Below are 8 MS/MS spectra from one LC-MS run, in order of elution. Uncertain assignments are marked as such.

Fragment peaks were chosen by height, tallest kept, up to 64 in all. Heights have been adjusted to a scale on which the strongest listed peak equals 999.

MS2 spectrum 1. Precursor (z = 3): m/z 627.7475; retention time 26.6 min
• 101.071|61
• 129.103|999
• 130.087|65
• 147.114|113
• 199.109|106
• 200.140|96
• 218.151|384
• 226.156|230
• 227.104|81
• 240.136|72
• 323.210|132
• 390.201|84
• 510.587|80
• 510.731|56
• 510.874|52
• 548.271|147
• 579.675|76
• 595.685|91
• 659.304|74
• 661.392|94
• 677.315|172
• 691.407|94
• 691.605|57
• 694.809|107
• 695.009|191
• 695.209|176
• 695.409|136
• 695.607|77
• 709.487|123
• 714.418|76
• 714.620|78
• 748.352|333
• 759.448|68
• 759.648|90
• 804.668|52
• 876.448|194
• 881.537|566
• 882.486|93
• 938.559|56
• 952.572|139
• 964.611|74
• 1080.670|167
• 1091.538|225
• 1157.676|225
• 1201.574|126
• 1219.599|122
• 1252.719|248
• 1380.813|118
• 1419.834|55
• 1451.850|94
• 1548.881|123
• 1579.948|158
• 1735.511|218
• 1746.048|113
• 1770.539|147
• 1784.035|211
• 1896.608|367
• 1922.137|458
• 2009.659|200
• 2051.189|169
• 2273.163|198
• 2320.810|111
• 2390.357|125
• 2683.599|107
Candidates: no peptide assigned
Precursor neutral mass: 1880.221 Da

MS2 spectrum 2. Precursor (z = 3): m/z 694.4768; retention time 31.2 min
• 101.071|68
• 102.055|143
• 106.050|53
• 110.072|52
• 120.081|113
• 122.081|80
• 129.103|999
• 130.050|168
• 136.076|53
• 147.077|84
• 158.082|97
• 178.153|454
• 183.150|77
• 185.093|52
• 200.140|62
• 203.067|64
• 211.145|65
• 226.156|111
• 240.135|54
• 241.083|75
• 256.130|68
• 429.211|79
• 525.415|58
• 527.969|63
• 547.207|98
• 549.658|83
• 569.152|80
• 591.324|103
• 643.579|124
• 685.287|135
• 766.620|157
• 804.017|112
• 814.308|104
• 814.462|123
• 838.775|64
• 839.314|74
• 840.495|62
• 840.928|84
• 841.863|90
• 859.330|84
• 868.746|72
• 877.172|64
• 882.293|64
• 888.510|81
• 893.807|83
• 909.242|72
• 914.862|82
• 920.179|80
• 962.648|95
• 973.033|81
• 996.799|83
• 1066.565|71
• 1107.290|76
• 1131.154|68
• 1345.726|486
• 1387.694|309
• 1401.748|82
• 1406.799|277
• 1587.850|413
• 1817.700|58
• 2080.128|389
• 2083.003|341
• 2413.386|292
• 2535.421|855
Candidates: none found
Precursor neutral mass: 2080.409 Da

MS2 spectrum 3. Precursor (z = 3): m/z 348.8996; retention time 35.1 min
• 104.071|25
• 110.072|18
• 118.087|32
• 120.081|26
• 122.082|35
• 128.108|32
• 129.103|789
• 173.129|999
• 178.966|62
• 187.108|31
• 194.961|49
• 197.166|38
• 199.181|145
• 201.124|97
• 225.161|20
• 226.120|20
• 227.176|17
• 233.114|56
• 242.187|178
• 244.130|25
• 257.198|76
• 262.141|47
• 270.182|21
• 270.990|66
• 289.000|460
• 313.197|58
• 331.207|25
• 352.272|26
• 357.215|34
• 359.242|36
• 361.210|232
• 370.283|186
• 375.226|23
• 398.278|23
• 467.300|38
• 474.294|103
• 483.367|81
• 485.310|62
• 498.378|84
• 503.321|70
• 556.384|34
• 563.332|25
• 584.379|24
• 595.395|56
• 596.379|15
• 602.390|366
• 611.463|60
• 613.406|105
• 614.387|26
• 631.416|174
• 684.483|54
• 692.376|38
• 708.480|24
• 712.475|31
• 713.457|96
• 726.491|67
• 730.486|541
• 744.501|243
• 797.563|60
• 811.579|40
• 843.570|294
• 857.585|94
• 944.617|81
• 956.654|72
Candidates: not identified
Precursor neutral mass: 1043.677 Da

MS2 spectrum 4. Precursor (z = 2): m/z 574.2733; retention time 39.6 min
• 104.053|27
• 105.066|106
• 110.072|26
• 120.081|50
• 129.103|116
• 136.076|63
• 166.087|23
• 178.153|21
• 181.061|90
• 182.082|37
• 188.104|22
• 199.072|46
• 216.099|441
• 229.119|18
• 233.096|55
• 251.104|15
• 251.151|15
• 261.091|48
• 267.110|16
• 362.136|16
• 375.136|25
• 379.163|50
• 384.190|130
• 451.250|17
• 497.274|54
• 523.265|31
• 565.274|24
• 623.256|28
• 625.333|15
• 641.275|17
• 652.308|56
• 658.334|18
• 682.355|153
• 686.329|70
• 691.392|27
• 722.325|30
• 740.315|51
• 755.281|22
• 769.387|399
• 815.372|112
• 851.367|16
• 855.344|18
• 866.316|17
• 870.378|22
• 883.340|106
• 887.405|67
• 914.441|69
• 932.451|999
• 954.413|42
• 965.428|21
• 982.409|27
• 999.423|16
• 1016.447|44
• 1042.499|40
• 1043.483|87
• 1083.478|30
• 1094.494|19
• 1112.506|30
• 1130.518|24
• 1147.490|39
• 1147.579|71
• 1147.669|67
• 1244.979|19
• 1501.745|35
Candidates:
1. SQYSGQLHEV, probability 99%
Calculated mass: 1146.5306 Da | Error: +1.3 ppm | Bonds covered: 6 of 9 | Taxon: Homo sapiens | Precursor neutral mass: 1146.532 Da
Peak labels: 110.07 = immonium H | 136.08 = immonium Y | 188.10 = a2+ | 199.07 = b2-NH3+ | 216.10 = b2+ | 229.12 = y2-H2O+ | 251.10 = int YS | 251.15 = int LH | 267.11 = int HE | 362.14 = b3-NH3+ | 379.16 = b3+ | 384.19 = y3+ | 497.27 = y4+ | 565.27 = p-H2O++ | 625.33 = y5+ | 682.36 = y6+ | 769.39 = y7+ | 914.44 = y8-H2O+ | 932.45 = y8+ | 1042.50 = y9-H2O+ | 1043.48 = y9-NH3+

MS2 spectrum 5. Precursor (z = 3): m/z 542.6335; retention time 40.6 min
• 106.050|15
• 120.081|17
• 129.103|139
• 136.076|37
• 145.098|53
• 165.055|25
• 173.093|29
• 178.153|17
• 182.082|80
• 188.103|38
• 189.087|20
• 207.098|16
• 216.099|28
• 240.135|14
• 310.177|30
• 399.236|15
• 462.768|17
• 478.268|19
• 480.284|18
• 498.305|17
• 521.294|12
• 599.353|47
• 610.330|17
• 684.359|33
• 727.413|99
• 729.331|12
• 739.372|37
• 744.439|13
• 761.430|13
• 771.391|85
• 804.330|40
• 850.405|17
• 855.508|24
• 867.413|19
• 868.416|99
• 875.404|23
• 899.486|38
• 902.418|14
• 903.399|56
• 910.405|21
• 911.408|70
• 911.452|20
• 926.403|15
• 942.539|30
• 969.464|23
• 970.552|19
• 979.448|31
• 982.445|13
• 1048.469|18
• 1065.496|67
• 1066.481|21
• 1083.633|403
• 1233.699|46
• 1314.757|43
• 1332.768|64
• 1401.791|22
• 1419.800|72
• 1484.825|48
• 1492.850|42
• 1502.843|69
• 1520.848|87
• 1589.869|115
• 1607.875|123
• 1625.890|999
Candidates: no confident match
Precursor neutral mass: 1624.879 Da

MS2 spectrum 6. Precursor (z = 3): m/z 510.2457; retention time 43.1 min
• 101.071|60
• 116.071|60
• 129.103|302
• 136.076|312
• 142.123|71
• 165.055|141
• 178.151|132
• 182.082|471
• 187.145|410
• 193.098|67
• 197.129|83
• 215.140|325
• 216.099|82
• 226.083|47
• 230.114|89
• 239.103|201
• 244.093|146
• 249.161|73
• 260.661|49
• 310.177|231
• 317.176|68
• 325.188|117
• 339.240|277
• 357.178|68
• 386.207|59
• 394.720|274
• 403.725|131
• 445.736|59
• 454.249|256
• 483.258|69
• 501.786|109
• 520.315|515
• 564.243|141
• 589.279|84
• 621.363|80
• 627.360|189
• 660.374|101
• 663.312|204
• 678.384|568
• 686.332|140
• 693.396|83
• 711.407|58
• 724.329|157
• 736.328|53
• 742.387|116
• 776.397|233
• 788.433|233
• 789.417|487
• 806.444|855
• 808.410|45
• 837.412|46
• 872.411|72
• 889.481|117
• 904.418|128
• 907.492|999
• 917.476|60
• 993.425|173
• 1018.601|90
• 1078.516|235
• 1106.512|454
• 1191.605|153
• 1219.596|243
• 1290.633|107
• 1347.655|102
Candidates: none found
Precursor neutral mass: 1527.715 Da
Part of the spectrum fits: ITQGTPLKY, 2+, precursor 510.79. Ions: 182.08 = y1+ | 215.14 = b2+ | 310.18 = y2+ | 520.32 = y4+ | 621.36 = y5+ | 678.38 = y6+ | 711.41 = b7+ | 806.44 = y7+ | 907.49 = y8+

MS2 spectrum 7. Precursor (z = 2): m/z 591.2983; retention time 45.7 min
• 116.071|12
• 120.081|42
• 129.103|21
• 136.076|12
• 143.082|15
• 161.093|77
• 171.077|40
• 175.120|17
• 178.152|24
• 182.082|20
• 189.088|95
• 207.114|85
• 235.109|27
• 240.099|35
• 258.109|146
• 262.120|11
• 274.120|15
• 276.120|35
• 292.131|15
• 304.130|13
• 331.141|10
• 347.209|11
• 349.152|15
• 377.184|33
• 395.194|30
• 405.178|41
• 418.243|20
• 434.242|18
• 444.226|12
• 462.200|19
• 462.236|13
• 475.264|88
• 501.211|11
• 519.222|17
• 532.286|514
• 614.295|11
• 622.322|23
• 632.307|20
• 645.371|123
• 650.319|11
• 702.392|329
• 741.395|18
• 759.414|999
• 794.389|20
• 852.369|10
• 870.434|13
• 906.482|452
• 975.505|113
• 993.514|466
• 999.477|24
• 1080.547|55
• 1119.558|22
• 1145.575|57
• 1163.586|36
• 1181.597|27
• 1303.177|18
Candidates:
1. TSSFGGLGGGSVR, probability 99%
Calculated mass: 1180.5836 Da | Error: -1.4 ppm | Bonds covered: 10 of 12 | Taxon: Homo sapiens | Precursor neutral mass: 1180.582 Da
Peak labels: 120.08 = immonium F | 161.09 = a2+ | 171.08 = b2-H2O+ | 175.12 = y1+ | 189.09 = b2+ | 207.11 = int SF-CO | 235.11 = int SF | 258.11 = b3-H2O+ | 262.12 = int FGG | 274.12 = int SFG-H2O | 276.12 = b3+ | 292.13 = int SFG | 349.15 = int SFGG | 405.18 = b4-H2O+ | 418.24 = y4+ | 462.20 = b5-H2O+ | 475.26 = y5+ | 519.22 = b6-H2O+ | 532.29 = y6+ | 622.32 = a7+ | 632.31 = b7-H2O+ | 645.37 = y7+ | 650.32 = b7+ | 702.39 = y8+ | 759.41 = y9+ | 906.48 = y10+ | 975.51 = y11-H2O+ | 993.51 = y11+ | 1080.55 = y12+ | 1181.60 = p+

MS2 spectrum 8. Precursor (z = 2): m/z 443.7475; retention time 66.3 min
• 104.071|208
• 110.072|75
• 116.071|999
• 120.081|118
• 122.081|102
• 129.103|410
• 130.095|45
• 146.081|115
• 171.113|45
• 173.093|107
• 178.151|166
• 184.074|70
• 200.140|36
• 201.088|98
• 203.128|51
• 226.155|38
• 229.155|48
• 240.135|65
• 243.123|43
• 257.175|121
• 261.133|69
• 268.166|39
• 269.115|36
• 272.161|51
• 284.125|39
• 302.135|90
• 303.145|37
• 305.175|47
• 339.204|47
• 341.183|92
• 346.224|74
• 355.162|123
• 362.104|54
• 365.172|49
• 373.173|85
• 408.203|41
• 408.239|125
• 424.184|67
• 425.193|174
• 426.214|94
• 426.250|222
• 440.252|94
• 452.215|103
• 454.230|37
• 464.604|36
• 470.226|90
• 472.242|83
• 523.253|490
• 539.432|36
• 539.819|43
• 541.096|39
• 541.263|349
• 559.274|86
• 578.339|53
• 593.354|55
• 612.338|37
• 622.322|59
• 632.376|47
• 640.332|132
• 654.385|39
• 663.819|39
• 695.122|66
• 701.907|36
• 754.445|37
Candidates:
1. AETAVSVIP, probability 99%
Calculated mass: 885.4807 Da | Error: -0.3 ppm | Bonds covered: 7 of 8 | Taxon: Homo sapiens | Precursor neutral mass: 885.480 Da
Peak labels: 116.07 = y1+ | 173.09 = a2+ | 201.09 = b2+ | 229.16 = y2+ | 272.16 = int TAV | 284.13 = b3-H2O+ | 302.14 = b3+ | 355.16 = b4-H2O+ | 373.17 = b4+ | 454.23 = b5-H2O+ | 472.24 = b5+ | 541.26 = b6-H2O+ | 559.27 = b6+ | 640.33 = b7-H2O+

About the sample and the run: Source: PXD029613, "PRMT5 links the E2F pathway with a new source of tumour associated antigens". In terms of species, the sample is from Homo sapiens. The sample: strain: HCT116; material: colon cancer cells. Protease digestion: not performed. Measurements were performed with Orbitrap Fusion Lumos as the instrument.